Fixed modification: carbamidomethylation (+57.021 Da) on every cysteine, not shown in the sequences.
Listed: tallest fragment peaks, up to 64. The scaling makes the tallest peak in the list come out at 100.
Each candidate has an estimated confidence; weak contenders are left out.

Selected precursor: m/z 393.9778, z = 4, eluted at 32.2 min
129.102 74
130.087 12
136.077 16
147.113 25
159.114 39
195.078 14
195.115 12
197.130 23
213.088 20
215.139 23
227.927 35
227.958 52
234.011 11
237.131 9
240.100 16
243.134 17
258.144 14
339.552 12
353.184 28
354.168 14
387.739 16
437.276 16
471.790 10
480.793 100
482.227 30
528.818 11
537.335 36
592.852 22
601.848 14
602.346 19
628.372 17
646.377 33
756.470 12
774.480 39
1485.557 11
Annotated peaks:
ion	m/z
y1 +K	147.113
y5	646.377
y6 +K	774.480
y6^2	387.739
y7^2 +V	437.276
y8^2 +S	480.793
y9^2 +L	537.335
y10^2 +E	601.848
y1-H2O	129.102
y1-NH3	130.087
y2-H2O	258.144
y5-H2O	628.372
y6-H2O	756.470
y8-H2O^2	471.790
y9-NH3^2	528.818
y10-H2O^2	592.852
b2-H2O	240.100
b3-H2O	353.184
b3-NH3	354.168
b4-H2O	482.227
internal EL-CO	215.139
internal EL	243.134
y10^2 13C	602.346
Call: QELELSVKKELEK, probability 99%
Mods: none
Elemental formula: C69H121N17O24
Calculated monoisotopic mass: 1571.8770 Da
Bond coverage: 7 of 12
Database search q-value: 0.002
Observed mass: 1571.882 Da

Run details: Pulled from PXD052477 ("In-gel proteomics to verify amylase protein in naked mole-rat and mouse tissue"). The study covers Mus musculus and Heterocephalus glaber. Enzyme: trypsin. Instrument: Orbitrap Exploris 480, HCD.